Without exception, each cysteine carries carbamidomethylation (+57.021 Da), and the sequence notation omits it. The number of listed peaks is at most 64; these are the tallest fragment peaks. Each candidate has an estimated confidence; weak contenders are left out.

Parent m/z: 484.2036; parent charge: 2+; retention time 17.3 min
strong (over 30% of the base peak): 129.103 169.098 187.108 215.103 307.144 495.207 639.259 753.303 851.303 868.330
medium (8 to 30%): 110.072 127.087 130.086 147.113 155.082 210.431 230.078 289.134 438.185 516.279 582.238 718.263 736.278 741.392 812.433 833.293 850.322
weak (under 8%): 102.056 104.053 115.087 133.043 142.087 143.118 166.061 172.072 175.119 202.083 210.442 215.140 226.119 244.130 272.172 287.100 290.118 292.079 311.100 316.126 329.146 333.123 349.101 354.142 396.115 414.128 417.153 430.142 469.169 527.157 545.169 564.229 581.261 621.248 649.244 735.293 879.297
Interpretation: VDNGSGMCK
Confidence: very high
Chemical formula: C36H62N12O15S2
Monoisotopic mass: 966.3899 Da
Explained intensity: 75%
Cleavages seen: 8 of 8
Precursor neutral mass: 966.393 Da
Order not shown by the fragments: none
Fragment matches:
147.113	y1
307.144	y2
438.185	y3
495.207	y4
582.238	y5
639.259	y6
753.303	y7
868.330	y8
215.103	b2
329.146	b3
129.103	y1-H2O
130.086	y1-NH3
289.134	y2-H2O
290.118	y2-NH3
564.229	y5-H2O
621.248	y6-H2O
735.293	y7-H2O
736.278	y7-NH3
850.322	y8-H2O
851.303	y8-NH3
187.108	a2
172.072	int. NG
202.083	int. GSG
230.078	int. DN
287.100	int. DNG
292.079	int. MC
316.126	int. NGSG
333.123	int. GSGM
349.101	int. GMC
104.053	immonium M
133.043	immonium C(cam)

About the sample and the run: This sample is of Homo sapiens origin. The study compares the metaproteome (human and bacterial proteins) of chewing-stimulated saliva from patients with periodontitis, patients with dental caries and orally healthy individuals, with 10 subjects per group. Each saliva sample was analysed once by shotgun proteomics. Conditions of this sample: material: stimulated saliva; extract: LysC and trypsin digest; method: nano-LC C18 reversed phase, Q Exactive HF, top12 DDA HCD. The peptide ions were fragmented by HCD.